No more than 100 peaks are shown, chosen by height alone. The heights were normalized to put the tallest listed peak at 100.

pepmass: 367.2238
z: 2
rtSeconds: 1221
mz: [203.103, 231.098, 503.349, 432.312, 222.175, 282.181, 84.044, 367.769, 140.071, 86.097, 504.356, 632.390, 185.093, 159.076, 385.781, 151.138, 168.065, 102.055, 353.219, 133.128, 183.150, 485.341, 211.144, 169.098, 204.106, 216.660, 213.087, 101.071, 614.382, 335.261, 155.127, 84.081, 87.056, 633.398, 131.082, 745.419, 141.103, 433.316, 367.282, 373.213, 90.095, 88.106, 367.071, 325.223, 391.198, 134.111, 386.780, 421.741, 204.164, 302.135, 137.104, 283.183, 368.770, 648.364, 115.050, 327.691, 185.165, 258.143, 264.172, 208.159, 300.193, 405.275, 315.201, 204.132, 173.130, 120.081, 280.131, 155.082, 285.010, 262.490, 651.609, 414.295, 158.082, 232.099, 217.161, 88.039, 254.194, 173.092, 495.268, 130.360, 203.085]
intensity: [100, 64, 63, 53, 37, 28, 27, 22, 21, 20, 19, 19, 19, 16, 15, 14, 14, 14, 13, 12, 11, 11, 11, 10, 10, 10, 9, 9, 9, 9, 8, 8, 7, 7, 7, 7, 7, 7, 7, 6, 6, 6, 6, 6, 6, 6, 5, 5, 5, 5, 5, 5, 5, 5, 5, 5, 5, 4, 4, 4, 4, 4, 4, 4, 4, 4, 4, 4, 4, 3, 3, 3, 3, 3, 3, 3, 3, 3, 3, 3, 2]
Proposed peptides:
1. TEAPLAK[Label:2H(4)] (prob. 0.99)
Modifications: a SILAC label on K7
Chemical formula: C32H52[2H]4N8O11
Theoretical neutral mass: 732.4320 Da
Mass error: +1.5 ppm
Protein's organism: Homo sapiens
Labelled peaks: imm. E-H2O (84.044), imm. L/I (86.097), imm. E (102.055), y1-H2O (133.128), y1-NH3 (134.111), AP-CO internal (141.103), y1 (151.138), AP internal (169.098), PL-CO internal (183.150), a2 (203.103), a2 iso1 (204.106), y2-H2O (204.164), PL internal (211.144), b2-H2O (213.087), y4++ (216.660), y4++ iso1 (217.161), y2 (222.175), b2 (231.098), b2 iso1 (232.099), APL internal (282.181), APL internal iso1 (283.183), b3 (302.135), y3 (335.261), APLA internal (353.219), y4 (432.312), y4 iso1 (433.316), y5 (503.349), y5 iso1 (504.356), y6-H2O (614.382), y6 (632.390), y6 iso1 (633.398)

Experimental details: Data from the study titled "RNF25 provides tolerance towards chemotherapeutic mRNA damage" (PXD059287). The biological material was derived from Homo sapiens. Sample details: strain: HAP1; material: cells; dose: 5 µM; time: 4 hours; extract: diGly (ubiquitin remnant) peptide enrichment. Protease used: trypsin. Fragmentation: HCD; instrument: Q Exactive Plus.